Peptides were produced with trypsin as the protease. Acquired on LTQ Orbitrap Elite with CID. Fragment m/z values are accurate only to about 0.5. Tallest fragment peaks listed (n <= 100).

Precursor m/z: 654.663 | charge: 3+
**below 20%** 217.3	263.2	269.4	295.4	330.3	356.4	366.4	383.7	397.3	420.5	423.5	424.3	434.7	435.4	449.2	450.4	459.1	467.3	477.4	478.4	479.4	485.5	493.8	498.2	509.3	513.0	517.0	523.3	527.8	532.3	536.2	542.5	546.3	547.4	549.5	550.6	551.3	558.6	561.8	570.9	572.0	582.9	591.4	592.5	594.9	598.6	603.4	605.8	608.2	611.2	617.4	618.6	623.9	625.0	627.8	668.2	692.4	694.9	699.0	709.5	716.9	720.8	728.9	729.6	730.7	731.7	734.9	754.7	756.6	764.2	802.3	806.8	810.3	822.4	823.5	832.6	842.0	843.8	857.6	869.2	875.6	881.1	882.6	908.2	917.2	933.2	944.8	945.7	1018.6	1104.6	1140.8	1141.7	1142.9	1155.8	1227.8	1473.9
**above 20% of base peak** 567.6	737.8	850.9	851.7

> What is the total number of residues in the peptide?
Peptide length = 17 residues.

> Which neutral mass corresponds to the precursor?
Using (m/z − 1.00728) × 3, the mass is 1960.967 Da.

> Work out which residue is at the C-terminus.
Arginine (R)

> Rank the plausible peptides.
M(+15.99)DPEGYIPVTLIASFHR
How sure: 99%
Next best: n/a

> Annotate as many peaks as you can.
b2 (263.2); y3 (459.1); b10-H2O++ (551.3); y15+++ (567.6); y10++ (570.9); y5 (617.4); y11++ (627.8); y13++ (737.8); b7 (822.4); b7 13C (823.5); y15-H2O++ or y15-NH3++ (842.0); y15++ (850.9); y16++ (908.2); y8 (944.8); y8 13C (945.7); b9 (1018.6); y10 (1140.8); y10 13C (1141.7); y13 (1473.9)